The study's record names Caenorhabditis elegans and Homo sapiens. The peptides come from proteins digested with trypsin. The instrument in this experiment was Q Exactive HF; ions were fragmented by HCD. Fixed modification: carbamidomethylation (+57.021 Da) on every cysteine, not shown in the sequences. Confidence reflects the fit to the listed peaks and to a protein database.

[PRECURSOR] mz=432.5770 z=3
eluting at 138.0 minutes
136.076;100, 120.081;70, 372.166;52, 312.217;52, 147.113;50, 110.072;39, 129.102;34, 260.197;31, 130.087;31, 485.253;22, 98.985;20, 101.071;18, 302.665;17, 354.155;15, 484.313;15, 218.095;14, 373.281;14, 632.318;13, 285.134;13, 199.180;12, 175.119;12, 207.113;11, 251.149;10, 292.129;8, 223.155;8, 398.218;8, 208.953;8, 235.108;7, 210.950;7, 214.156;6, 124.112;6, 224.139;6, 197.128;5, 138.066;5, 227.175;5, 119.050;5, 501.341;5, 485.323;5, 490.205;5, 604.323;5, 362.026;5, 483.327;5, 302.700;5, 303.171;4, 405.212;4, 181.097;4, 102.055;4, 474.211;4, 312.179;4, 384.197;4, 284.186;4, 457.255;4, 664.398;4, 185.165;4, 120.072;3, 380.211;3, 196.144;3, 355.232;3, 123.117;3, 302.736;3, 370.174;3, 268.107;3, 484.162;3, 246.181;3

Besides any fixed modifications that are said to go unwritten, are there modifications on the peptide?
The answer is no.

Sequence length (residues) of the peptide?
10 residues in total.

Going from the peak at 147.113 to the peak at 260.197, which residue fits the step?
The gap equals 113.084 and corresponds to leucine or isoleucine (L/I), which has a residue mass of 113.084.

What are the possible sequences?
{"SFHIFYQLLK": "99%"}

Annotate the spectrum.
y1 +K 147.11; y2 +L 260.20; y3 +L 373.28; y4 +Q 501.34; y5 +Y 664.40; b2 +SF 235.11; b3 +H 372.17; b4 +I 485.25; b5 +F 632.32; y1-H2O 129.10; y1-NH3 130.09; y4-H2O 483.33; y4-NH3 484.31; b3-H2O 354.16; a2 207.11; a4 457.26; a5 604.32; internal LL-CO 199.18; internal HI-CO 223.16; internal LL 227.18; internal HI 251.15; internal FH 285.13; internal YQ 292.13; internal QLL 355.23; internal FHI 398.22; internal YQL 405.21; Imm-Q 101.07; Imm-H 110.07; Imm-F 120.08; Imm-Y 136.08